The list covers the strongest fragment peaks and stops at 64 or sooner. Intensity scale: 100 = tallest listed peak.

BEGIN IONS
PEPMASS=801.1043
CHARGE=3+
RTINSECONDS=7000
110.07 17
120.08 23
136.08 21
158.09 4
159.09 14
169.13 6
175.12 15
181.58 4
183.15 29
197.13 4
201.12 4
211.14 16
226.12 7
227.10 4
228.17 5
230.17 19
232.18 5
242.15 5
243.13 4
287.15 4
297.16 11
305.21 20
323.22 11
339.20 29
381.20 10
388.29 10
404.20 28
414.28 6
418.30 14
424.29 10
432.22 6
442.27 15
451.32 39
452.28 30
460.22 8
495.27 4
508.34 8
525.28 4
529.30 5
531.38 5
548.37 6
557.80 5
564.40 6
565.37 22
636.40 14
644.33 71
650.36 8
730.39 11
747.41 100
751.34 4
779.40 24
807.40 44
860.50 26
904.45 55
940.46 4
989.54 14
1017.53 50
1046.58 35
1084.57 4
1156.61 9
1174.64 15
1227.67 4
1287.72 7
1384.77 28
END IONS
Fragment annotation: 110.07 -> Imm-H; 136.08 -> Imm-Y; 158.09 -> y1-NH3; 159.09 -> Imm-W; 175.12 -> y1; 183.15 -> int(PL-CO); 211.14 -> int(PL); 226.12 -> int(PGA); 242.15 -> int(LQ); 297.16 -> int(PGAA); 305.21 -> intact tag; 339.20 -> int(PLQ); 404.20 -> b4 2+; 414.28 -> a1; 442.27 -> b1; 452.28 -> int(LPLQ); 460.22 -> int(PGAAY); 525.28 -> int(PLQW); 529.30 -> b2; 557.80 -> b7 2+; 644.33 -> b3; 650.36 -> y6; 730.39 -> y7-NH3; 747.41 -> y7; 779.40 -> a4; 807.40 -> b4; 860.50 -> y8; 904.45 -> b5; 989.54 -> a6; 1017.53 -> b6; 1046.58 -> y9; 1174.64 -> y10; 1227.67 -> b8; 1287.72 -> y11; 1384.77 -> y12
Assignment: [TMTpro]-HSDYPLPLQWLPGAAYLR (prob. 99%)
Calculated monoisotopic mass: 2400.2915 Da
Explained intensity: 74%
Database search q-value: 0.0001
Organism: Mus musculus
Precursor neutral mass: 2400.291 Da

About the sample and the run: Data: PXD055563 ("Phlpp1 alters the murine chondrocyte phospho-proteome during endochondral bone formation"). Taxon: Mus musculus. Sample details: material: chondrocytes; extract: total protein (unenriched); fraction: 07. Digest: trypsin. For these measurements the instrument was Orbitrap Fusion Lumos.